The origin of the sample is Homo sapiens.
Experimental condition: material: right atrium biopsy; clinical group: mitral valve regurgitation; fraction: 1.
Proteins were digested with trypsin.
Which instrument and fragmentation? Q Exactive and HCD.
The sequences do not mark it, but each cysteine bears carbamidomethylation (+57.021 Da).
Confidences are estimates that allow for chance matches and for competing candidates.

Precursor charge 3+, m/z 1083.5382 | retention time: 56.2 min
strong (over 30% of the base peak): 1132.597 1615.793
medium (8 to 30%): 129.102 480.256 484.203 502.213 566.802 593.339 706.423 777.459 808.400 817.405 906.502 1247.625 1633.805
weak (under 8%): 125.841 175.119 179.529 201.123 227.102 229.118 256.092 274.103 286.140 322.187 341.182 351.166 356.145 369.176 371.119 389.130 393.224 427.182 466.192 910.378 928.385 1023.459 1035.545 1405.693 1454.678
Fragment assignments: -
Top candidate: none found
Neutral mass: 3247.593 Da